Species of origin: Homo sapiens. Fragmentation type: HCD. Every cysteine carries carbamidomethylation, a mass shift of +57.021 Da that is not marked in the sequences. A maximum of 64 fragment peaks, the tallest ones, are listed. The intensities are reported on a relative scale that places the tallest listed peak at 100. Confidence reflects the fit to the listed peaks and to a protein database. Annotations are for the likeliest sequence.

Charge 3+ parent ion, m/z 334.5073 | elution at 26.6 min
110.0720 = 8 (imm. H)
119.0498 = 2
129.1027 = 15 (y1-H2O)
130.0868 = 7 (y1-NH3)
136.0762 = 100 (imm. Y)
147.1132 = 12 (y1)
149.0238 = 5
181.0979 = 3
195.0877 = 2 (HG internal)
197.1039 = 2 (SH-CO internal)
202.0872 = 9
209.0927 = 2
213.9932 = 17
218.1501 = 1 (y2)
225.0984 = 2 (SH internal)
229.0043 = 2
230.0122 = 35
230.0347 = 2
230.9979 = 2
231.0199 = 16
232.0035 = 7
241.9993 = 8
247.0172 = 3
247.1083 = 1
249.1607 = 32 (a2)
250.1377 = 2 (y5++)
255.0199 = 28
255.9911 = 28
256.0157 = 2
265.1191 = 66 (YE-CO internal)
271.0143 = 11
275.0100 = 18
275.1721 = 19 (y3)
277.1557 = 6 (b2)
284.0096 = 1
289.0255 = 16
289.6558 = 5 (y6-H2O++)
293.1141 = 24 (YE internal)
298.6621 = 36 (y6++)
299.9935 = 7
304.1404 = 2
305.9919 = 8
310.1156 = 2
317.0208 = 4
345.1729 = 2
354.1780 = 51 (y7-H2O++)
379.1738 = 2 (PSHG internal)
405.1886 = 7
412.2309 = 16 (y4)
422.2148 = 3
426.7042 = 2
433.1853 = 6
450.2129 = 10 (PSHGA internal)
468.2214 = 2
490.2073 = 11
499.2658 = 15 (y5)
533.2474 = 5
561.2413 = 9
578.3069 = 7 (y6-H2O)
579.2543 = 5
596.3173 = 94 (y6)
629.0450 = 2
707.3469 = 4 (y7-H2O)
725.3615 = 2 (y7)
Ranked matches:
- LYEPSHGAK | near certain
Mods: none | Chemical formula: C45H68N12O14 | Precursor error: +2.3 ppm | Matched intensity: 65% | Source protein: Bifunctional 3'-phosphoadenosine 5'-phosphosulfate synthase 1 (PAPSS1, O43252) | Protein positions: 536-544 | Residues whose order the peaks leave open: L1-Y2